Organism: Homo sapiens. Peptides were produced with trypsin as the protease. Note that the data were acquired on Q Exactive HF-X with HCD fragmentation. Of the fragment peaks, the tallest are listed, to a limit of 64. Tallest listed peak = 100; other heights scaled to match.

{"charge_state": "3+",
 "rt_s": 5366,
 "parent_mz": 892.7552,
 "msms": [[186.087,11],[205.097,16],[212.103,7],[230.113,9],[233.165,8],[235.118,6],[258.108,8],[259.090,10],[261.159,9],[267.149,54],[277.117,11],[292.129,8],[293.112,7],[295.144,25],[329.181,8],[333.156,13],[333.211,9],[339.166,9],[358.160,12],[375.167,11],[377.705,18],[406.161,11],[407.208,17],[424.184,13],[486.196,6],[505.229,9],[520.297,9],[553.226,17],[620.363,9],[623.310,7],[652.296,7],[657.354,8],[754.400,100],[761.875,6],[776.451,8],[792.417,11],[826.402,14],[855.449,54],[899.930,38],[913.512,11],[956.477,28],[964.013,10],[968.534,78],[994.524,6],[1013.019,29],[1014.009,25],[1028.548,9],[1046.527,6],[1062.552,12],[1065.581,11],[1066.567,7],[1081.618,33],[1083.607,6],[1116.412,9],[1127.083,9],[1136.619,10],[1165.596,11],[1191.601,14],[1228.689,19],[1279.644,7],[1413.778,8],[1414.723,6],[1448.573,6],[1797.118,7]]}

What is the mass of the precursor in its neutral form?
By the relation M = (m/z − 1.00728) × 3, M is 2675.244 Da.

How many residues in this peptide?
Number of residues: 23.

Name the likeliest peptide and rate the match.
{"FGSTQEYEACFGQFILTPHIMTR": "firm"}

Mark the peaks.
mz,ion
186.087,GQ internal
205.097,b2
212.103,TQ-H2O internal
230.113,TQ internal
233.165,FI-CO internal
235.118,PH internal
258.108,QE internal
261.159,FI internal
292.129,b3
293.112,EY internal
329.181,y5++
333.156,FGQ internal
375.167,b4-H2O
377.705,y6++
407.208,y3
520.297,y4
657.354,y5
754.400,y6
855.449,y7
968.534,y8
1014.009,y17++
1081.618,y9
1116.412,b10
1228.689,y10
1413.778,y12
1448.573,b13
Looks chimeric with: FFEEVLLFEDELHDHGVSSLSVK (3+), giving b2 295.144, y3 333.211, b3 424.184, b4 553.226, y6 620.363, b5 652.296, y8 776.451, y9 913.512, y11 1165.596